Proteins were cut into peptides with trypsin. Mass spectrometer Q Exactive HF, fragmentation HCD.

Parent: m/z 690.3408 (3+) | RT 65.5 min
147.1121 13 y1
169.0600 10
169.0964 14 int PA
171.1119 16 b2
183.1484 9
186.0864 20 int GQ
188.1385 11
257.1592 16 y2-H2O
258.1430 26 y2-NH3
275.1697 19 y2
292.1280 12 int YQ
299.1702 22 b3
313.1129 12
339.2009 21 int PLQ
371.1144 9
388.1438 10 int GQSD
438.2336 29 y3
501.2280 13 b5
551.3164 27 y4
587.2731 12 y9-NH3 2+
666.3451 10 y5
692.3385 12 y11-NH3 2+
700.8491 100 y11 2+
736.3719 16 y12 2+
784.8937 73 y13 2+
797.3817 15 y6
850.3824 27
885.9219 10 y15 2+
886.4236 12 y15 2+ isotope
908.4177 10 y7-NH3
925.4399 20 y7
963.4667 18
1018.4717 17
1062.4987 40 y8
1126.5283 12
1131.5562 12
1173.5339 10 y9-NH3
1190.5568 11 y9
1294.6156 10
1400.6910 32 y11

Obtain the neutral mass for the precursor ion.
2068.001 Da, where the mass equals 3 times (m/z − 1.00728).

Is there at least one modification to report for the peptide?
No modifications to list.

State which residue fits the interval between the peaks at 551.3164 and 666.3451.
The peaks are 115.0287 apart, matching aspartate (D) with residue mass 115.0269.

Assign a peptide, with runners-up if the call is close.
1) LGQSDPAPLQHQMDIYQK (almost certain)

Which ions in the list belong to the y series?
y1, y2, y3, y4, y5, y6, y7, y8, y9, y11, y12, y13 and y15.

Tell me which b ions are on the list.
b2, b3 and b5.

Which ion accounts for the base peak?
The peak at m/z 700.8491 comes from y11 2+, that is, the last 11 residues (PLQHQMDIYQK), charge 2+.

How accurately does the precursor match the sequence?
Error in ppm: -2.0 (calculated m/z 690.3422).